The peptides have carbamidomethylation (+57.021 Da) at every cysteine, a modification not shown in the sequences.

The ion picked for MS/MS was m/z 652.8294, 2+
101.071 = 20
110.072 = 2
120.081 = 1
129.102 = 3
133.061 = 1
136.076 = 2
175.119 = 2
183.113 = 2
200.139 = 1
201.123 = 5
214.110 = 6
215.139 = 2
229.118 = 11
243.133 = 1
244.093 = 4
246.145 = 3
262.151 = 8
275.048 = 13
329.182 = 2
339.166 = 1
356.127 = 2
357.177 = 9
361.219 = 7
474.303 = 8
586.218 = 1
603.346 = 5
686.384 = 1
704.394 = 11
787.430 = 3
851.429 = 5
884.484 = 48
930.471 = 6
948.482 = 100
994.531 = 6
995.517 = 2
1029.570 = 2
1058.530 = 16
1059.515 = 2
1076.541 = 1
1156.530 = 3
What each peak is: 101.071 imm(Q); 175.119 y1; 201.123 a2; 215.139 int(EI-CO); 229.118 b2; 243.133 int(EI); 244.093 int(DQ); 262.151 y2; 329.182 a3; 339.166 b3-H2O; 357.177 b3; 361.219 y3; 474.303 y4; 603.346 y5; 686.384 y6-H2O; 704.394 y6; 787.430 y7-CH4SO; 851.429 y7; 884.484 y8-CH4SO; 930.471 y8-H2O; 948.482 y8; 1058.530 y9-H2O; 1059.515 y9-NH3; 1076.541 y9
Top candidate: LDQPM(ox)TEIVSR
Assignment confidence: 0.99
Elemental formula: C54H93N15O20S
Mass error: +0.0 ppm
Cleavages seen: 9 of 10
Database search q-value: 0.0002
Measured neutral mass: 1303.644 Da
Stretches of unproven order: L1-D2

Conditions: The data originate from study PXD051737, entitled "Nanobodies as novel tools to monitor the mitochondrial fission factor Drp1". Species of origin: Homo sapiens. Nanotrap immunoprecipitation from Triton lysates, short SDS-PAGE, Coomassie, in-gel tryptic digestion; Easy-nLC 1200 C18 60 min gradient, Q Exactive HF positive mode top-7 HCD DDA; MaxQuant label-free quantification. Conditions of this sample: strain: HEK293; material: cell lysate pull-down (bound fraction); extract: nanotrap immunoprecipitation. Protease for the digest: trypsin. Analysis was carried out on Q Exactive HF. These are deconvoluted peaks, so an ion of higher charge, the precursor included, can appear at its 1+ m/z.